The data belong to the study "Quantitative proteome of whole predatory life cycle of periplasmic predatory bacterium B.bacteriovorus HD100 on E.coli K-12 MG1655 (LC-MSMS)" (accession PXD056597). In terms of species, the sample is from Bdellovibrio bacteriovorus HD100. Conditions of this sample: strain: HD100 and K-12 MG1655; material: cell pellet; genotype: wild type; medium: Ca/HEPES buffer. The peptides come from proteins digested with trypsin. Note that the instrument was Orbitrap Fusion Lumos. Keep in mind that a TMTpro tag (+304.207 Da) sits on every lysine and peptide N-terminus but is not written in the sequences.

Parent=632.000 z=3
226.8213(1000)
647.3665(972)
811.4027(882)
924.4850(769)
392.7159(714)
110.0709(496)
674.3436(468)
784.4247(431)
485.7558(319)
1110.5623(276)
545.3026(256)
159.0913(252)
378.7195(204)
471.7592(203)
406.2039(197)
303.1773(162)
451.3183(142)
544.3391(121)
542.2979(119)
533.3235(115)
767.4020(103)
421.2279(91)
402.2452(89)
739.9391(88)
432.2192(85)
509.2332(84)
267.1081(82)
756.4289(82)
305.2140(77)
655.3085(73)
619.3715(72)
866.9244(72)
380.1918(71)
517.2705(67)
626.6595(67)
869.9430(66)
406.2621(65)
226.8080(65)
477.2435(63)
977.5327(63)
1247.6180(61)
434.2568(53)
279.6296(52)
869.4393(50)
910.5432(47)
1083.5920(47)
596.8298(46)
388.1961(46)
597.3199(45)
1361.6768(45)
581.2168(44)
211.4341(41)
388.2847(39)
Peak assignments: 110.0709 immonium H, 159.0913 immonium W, 267.1081 HE internal, 303.1773 y3, 305.2140 tag ion, 380.1918 LHE internal, 392.7159 b4(2+), 406.2039 y7(2+), 406.2621 a1, 432.2192 y4, 434.2568 b1, 477.2435 b5-NH3(2+), 485.7558 b5(2+), 509.2332 HELE internal, 533.3235 b2, 542.2979 b6(2+), 545.3026 y5, 619.3715 a3, 647.3665 b3, 674.3436 y6, 756.4289 a4, 767.4020 b4-NH3, 784.4247 b4, 811.4027 y7, 924.4850 y8, 1083.5920 b6, 1110.5623 y9, 1247.6180 y10, 1361.6768 y11
Suggested sequence: EVNHWLHELEAGR 99%
Mods: only the fixed ones; Formula: C78[13C]7H129N23[15N]2O24; Intensity explained: 72%; Protein's organism: Bdellovibrio bacteriovorus; Measured neutral mass: 1892.978 Da; Stretches of unproven order: A11-R13